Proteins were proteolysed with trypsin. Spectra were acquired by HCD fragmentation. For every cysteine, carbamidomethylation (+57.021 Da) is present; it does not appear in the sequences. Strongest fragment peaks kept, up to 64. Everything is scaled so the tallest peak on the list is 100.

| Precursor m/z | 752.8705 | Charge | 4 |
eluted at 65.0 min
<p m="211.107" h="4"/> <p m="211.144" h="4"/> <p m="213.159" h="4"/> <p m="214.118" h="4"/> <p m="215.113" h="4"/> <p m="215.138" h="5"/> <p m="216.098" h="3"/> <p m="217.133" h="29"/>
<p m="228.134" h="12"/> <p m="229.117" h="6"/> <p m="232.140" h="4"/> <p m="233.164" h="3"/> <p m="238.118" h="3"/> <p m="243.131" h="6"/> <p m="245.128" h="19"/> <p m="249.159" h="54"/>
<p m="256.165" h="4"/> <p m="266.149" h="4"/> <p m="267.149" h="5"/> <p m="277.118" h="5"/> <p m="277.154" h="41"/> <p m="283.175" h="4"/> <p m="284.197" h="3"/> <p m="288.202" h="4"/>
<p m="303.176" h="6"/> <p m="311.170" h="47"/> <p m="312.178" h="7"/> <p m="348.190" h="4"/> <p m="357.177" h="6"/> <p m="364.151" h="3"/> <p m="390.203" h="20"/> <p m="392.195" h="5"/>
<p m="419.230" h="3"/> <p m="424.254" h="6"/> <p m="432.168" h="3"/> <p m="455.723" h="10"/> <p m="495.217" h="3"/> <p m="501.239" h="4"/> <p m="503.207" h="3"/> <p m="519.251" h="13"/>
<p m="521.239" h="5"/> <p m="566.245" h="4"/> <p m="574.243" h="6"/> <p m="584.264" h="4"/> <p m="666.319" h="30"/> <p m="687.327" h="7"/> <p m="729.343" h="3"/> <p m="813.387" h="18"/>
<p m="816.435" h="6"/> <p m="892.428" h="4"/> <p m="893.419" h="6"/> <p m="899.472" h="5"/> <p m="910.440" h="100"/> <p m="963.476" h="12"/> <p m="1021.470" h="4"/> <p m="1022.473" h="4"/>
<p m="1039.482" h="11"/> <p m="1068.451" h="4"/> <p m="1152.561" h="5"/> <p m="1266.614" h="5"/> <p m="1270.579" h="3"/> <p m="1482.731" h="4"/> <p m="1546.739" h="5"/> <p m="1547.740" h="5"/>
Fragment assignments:
232.140 y2
303.176 y3
519.251 y5
666.319 y6
813.387 y7
910.440 y8
455.723 y8²⁺
1039.482 y9
1152.561 y10
1266.614 y11
277.154 b2
816.435 b7
963.476 b8
1546.739 b15
215.113 y2-NH3
501.239 y5-H2O
892.428 y8-H2O
893.419 y8-NH3
1021.470 y9-H2O
899.472 b8-CH4SO
729.343 b14-H2O²⁺
1482.731 b15-CH4SO
249.159 a2
214.118 internal VN
215.138 internal LE-CO
216.098 internal GSA
217.133 internal PF-CO
228.134 internal NL
243.131 internal LE
245.128 internal PF
256.165 internal IAA
277.118 internal FE
311.170 internal PVN
348.190 internal YIA
357.177 internal NLE
364.151 internal FES
392.195 internal PFF
419.230 internal YIAA
424.254 internal PVNL
432.168 internal FHM(+15.99)
503.207 internal AFHM(+15.99)
521.239 internal EPFF
1022.473 y9-H2O 13C
1547.740 b15 13C
Potential peptides:
1. LYIAAFHM(+15.99)PPSSGSAPVNLEPFFESAGR 98%
Precursor error: -0.3 ppm
Backbone bonds with an ion: 13 of 27
Measured neutral mass: 3007.453 Da
Residues the ladder does not order: L1-Y2, I3-H7, P9-A15, P16-V17, E24-S25, G27-R28